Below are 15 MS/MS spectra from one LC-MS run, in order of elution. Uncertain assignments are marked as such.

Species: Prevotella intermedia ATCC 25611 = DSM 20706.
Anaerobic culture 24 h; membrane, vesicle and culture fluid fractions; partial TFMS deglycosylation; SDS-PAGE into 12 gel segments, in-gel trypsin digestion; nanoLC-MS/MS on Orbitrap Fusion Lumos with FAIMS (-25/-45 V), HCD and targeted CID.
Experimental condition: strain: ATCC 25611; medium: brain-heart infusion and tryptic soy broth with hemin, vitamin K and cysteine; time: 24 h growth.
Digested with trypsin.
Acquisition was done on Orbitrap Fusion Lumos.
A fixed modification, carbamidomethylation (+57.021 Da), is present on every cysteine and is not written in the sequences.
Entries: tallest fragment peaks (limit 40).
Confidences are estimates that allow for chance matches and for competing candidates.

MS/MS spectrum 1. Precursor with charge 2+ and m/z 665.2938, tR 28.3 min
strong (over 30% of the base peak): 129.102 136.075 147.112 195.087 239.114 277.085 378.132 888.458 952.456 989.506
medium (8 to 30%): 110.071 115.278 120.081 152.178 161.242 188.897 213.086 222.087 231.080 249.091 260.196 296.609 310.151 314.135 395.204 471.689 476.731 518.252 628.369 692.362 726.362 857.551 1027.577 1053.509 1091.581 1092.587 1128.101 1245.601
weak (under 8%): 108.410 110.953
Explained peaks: 888.46 is y8-CH4SO | 952.46 is y8 | 277.09 is b2 | 136.08 is imm(Y) | 989.51 is y9-CH4SO | 378.13 is b3 | 476.73 is y8++ | 726.36 is y6 | 314.14 is b3-CH4SO | 1053.51 is y9 | 518.25 is y9-H2O++ | 213.09 is b2-CH4SO | 249.09 is a2 | 395.20 is y3
Possible peptides:
* M[Oxidation]ETPEAM[Oxidation]IYGR 0.90
Precursor error: -0.8 ppm | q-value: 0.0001

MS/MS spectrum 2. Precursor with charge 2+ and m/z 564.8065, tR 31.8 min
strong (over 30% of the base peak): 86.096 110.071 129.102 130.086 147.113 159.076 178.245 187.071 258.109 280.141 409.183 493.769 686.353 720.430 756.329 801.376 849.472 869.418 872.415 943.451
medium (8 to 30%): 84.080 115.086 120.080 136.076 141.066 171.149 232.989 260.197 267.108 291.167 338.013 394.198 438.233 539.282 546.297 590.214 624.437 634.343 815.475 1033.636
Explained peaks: 493.77 is y8++ | 147.11 is y1 | 110.07 is imm(H) | 86.10 is imm(L/I) | 129.10 is y1-H2O | 849.47 is y7 | 756.33 is b7 | 280.14 is b3 | 720.43 is y6 | 130.09 is y1-NH3 | 869.42 is b8 | 409.18 is b4 | 267.11 is int HE | 120.08 is imm(F) | 260.20 is y2 | 84.08 is imm(K-NH3) | 115.09 is a2
Possible peptides:
* AAHEFAELLK 0.99
Precursor error: +0.8 ppm | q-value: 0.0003
Likely interfering peptide: GEAADFTFSGK/2 at m/z 565.26, with 187.07 is b2 | 258.11 is b3 | 291.17 is y3 | 438.23 is y4 | 539.28 is y5 | 686.35 is y6 | 801.38 is y7 | 872.42 is y8 | 943.45 is y9

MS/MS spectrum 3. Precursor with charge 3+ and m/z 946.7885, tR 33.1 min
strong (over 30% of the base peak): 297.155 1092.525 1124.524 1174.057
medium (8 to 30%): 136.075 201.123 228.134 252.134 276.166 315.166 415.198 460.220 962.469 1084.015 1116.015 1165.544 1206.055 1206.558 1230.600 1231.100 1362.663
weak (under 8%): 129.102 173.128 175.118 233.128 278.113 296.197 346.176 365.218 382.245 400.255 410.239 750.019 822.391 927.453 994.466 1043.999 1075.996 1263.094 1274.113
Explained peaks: 1092.53 is y19-CH4SO++ | 1174.06 is y20-CH4SO++ | 1124.52 is y19++ | 297.16 is b4-H2O | 1206.56 is y20++ iso1 | 315.17 is b4 | 1206.06 is y20++ | 276.17 is y2 | 136.08 is imm(Y) | 1362.66 is y23++ | 1116.02 is y19-NH3++ | 962.47 is y17-CH4SO++ | 228.13 is b3 | 1044.00 is y18-CH4SO++ | 1076.00 is y18++ | 410.24 is b5-H2O | 994.47 is y17++ | 175.12 is y1
Possible peptides:
* GGISIYPYANYGRPGTKYEQM[Oxidation]AETR 0.90
Precursor error: -0.2 ppm | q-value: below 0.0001 | Protein match: NADPH-dependent 7-cyano-7-deazaguanine reductase (queF, A0A0H5B2C2) | Residues: 122-146

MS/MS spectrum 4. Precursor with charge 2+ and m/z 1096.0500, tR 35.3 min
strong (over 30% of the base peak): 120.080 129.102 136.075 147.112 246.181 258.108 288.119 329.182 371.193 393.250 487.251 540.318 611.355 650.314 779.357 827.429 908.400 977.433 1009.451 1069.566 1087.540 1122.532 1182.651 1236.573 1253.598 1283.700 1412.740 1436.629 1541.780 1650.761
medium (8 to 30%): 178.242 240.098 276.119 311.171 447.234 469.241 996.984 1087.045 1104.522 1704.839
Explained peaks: 258.11 is int AEG | 129.10 is y1-H2O | 393.25 is y3 | 540.32 is y4 | 1087.54 is parent-NH3++ | 147.11 is y1 | 1069.57 is y9 | 246.18 is y2 | 1236.57 is b11 | 1122.53 is b10 | 329.18 is b3 | 908.40 is b8 | 611.36 is y5 | 120.08 is imm(F) | 827.43 is y7 | 779.36 is b7 | 1283.70 is y11 | 1412.74 is y12 | 1541.78 is y13 | 650.31 is b6 | 1009.45 is b9 | 1182.65 is y10 | 288.12 is int EGT | 487.25 is b5 | 136.08 is imm(Y) | 311.17 is b3-H2O | 1704.84 is y14 | 240.10 is int AEG-H2O | 1104.52 is b10-H2O | 1087.05 is parent-H2O++ | 469.24 is b5-H2O
Possible peptides:
* KAEGTYEETLNKSEAFFVK 0.99
Precursor error: +0.4 ppm | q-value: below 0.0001
Likely interfering peptide: TSSIITYNSGNAVETVTISEKDGQETDHYK/3 at m/z 1096.52, with 276.12 is b3 | 447.23 is y3 | 977.43 is y8 | 1436.63 is y12 | 1650.76 is y14

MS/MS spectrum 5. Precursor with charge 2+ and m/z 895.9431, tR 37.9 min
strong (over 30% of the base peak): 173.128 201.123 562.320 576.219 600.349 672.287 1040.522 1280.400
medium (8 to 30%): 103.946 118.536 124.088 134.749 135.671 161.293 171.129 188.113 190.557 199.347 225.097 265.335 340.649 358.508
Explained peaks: 201.12 is b2 | 173.13 is a2 | 562.32 is y5 | 1040.52 is y9
Possible peptides:
* TVVNSYSDSYINTLSK 0.60

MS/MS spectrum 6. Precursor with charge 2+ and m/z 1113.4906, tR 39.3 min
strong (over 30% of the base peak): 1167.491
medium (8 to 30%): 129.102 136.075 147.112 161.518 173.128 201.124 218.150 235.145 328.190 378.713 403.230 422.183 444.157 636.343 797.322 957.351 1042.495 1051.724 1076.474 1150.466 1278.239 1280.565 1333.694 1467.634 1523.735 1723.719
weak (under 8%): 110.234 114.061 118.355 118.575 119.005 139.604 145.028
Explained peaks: 1167.49 is y9 | 422.18 is y3 | 797.32 is y6 | 1723.72 is y14 | 444.16 is int PCGE | 1280.57 is y10 | 957.35 is y7 | 1150.47 is y9-NH3 | 173.13 is a2 | 136.08 is imm(Y) | 201.12 is b2
Possible peptides:
* TVSTNPCGEIPLCPYDSCR 0.90
Precursor error: +5.2 ppm | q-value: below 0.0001

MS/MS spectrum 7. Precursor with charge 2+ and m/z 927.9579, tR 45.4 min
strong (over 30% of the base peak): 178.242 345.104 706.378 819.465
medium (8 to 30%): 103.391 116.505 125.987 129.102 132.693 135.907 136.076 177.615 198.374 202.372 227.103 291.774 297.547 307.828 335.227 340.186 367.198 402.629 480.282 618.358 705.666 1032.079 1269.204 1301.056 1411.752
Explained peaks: 706.38 is y6 | 345.10 is b4 | 819.47 is y7 | 480.28 is y4 | 227.10 is int PE | 340.19 is int LPE | 367.20 is y3 | 1411.75 is y12 | 136.08 is imm(Y) | 129.10 is y1-H2O
Possible peptides:
* GGDDVTTYQVLPEIGYK 0.90
Precursor error: -1.9 ppm | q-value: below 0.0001

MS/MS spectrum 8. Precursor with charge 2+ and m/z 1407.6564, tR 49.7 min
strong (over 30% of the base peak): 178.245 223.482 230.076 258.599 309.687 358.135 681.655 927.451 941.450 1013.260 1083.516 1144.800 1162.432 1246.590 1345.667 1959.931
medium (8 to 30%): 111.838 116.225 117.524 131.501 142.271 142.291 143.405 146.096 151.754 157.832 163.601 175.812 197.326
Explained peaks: 1246.59 is y11 | 358.14 is b4 | 941.45 is y8 | 1345.67 is y12 | 1959.93 is y18 | 230.08 is b2
Possible peptides:
* NDAGIATPDPGAM[Oxidation]ELVAAYNYSTLTDK 0.60

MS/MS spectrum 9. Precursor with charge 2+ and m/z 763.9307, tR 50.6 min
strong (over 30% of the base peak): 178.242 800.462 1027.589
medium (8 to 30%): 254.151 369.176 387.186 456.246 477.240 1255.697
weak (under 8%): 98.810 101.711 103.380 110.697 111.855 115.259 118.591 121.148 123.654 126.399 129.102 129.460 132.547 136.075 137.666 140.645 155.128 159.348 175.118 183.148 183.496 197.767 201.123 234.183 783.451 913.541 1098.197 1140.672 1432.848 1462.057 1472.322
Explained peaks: 800.46 is y7 | 1027.59 is y9 | 1255.70 is y11 | 477.24 is y4 | 387.19 is b4 | 369.18 is b4-H2O | 254.15 is b3-H2O | 456.25 is int IDLN | 175.12 is y1 | 1140.67 is y10 | 201.12 is int SI | 913.54 is y8
Possible peptides:
* ASIDLNIPLLTNSR 0.99
Precursor error: +0.3 ppm | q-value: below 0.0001

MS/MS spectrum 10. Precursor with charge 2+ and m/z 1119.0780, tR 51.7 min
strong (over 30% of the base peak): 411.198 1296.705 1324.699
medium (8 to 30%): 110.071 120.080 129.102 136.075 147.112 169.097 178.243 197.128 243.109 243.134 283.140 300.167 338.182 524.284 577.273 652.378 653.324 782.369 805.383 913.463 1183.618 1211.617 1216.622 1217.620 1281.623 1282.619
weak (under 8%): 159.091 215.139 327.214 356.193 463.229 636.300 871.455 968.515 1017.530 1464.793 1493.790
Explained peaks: 1296.71 is a12 | 1324.70 is b12 | 411.20 is int PANQ | 1211.62 is b11 | 652.38 is b6 | 1183.62 is a11 | 913.46 is y8 | 283.14 is int PAN | 524.28 is int PANQL | 653.32 is int PANQLE | 243.13 is y2-H2O | 968.52 is b9 | 159.09 is imm(W) | 356.19 is int NQL | 327.21 is b3
Possible peptides:
* GIRLPDQSTGWIPANQLEEI 0.90
Precursor error: -3.3 ppm | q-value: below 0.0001

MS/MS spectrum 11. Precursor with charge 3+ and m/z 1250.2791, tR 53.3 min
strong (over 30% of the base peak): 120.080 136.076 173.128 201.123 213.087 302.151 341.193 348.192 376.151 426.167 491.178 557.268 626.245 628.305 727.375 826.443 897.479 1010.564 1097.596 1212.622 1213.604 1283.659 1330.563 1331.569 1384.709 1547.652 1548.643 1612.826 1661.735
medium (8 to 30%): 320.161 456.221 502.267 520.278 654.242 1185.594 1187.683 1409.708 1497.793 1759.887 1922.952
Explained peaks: 1384.71 is y14 | 897.48 is y9 | 1283.66 is y13 | 628.31 is y6 | 727.38 is y7 | 348.19 is b3 | 201.12 is b2 | 120.08 is imm(F) | 1212.62 is y12 | 173.13 is a2 | 826.44 is y8 | 557.27 is y5 | 1097.60 is y11 | 341.19 is y3 | 1010.56 is y10 | 1612.83 is y16 | 426.17 is int YFD | 302.15 is int FAT-H2O | 136.08 is imm(Y) | 1759.89 is y17 | 456.22 is y4 | 1497.79 is y15 | 520.28 is b5 | 502.27 is b5-H2O | 1922.95 is y18 | 1409.71 is b13 | 320.16 is int FAT
Possible peptides:
* SLFATAQDELHPVM[Oxidation]NGVYFDLTADSLAVVATDGHK 0.99
Precursor error: +1.7 ppm | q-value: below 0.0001 | Protein match: Beta sliding clamp (dnaN, A0A2D3N9J5) | Residues: 144-178

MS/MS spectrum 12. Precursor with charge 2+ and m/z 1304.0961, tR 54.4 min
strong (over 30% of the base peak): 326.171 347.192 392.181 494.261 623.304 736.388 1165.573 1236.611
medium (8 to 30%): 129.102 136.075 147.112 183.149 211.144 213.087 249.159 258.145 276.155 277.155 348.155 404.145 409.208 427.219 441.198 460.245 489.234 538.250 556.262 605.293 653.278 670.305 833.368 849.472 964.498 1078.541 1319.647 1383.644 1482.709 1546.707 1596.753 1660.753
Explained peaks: 326.17 is int DPL | 494.26 is y4 | 623.30 is y5 | 347.19 is y3 | 1236.61 is y11 | 736.39 is y6 | 1165.57 is y10 | 392.18 is b3 | 441.20 is int DPLD | 1319.65 is y12-CH4SO | 183.15 is int PL-CO | 849.47 is y7 | 249.16 is a2 | 276.16 is y2 | 211.14 is int PL | 1078.54 is y9 | 258.15 is y2-H2O | 427.22 is int PLDT | 964.50 is y8 | 556.26 is int PLDTE | 1383.64 is y12 | 136.08 is imm(Y) | 1482.71 is y13-CH4SO | 147.11 is y1 | 1596.75 is y14-CH4SO | 213.09 is int DP | 670.31 is int PLDTEN | 1546.71 is y13 | 489.23 is b4 | 1660.75 is y14 | 129.10 is y1-H2O | 605.29 is y5-H2O | 277.16 is b2 | 348.16 is int EFA
Possible peptides:
* LYDPLDTENYM[Oxidation]ASNDLLEFAEK 0.99
Precursor error: +1.6 ppm | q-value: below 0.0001

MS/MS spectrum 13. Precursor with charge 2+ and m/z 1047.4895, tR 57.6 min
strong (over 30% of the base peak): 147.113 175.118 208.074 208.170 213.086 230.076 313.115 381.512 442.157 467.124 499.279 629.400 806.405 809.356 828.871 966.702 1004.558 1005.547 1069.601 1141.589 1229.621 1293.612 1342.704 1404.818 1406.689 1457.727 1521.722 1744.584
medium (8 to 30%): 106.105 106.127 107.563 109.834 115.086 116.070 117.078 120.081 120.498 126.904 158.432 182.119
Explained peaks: 1229.62 is y10-CH4SO | 442.16 is b4-H2O | 175.12 is y1 | 1457.73 is y12-CH4SO | 1293.61 is y10 | 1521.72 is y12 | 230.08 is b2 | 1406.69 is y11 | 1342.70 is y11-CH4SO | 313.12 is b3-H2O | 629.40 is y5
Possible peptides:
* DNTELDLCEIM[Oxidation]DELVLR 0.90
Precursor error: -0.6 ppm | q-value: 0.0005 | Protein match: Biosynthetic arginine decarboxylase (speA, A0A246EVF7) | Residues: 38-54

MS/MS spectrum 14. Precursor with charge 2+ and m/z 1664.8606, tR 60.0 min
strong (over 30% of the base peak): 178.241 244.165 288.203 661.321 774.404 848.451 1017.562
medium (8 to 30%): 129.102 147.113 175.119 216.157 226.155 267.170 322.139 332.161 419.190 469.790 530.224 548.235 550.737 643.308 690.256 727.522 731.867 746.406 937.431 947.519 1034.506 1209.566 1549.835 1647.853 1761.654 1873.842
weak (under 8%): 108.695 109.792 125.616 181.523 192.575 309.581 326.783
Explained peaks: 1017.56 is y9 | 661.32 is int PAYSEI | 244.17 is y2 | 848.45 is b8 | 548.24 is int PAYSE | 947.52 is b9 | 332.16 is int PAY | 937.43 is b17++ | 322.14 is b3 | 147.11 is y1 | 1034.51 is b19-H2O++ | 1873.84 is b17 | 226.16 is y2-H2O | 129.10 is y1-H2O | 419.19 is int PAYS
Possible peptides:
* SSFVADKIVM[Oxidation]DGLTYDDVLLIPAYSEILPK 0.90
Precursor error: -4.0 ppm | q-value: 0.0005 | Protein match: Inosine-5'-monophosphate dehydrogenase (guaB, A0A0S3ULB8) | Residues: 12-41

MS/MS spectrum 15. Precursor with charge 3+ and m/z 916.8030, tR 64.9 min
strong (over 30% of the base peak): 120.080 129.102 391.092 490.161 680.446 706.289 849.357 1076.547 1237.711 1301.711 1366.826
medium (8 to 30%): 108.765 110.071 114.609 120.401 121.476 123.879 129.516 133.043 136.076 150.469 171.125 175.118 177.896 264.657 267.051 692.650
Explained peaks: 391.09 is b3 | 1237.71 is y11-CH4SO | 680.45 is y6-CH4SO | 1301.71 is y11 | 120.08 is imm(F) | 490.16 is b4 | 175.12 is y1 | 133.04 is a1
Possible peptides:
* CDDVAQGLIEAFKLIDTDM[Oxidation]PIVIR 0.60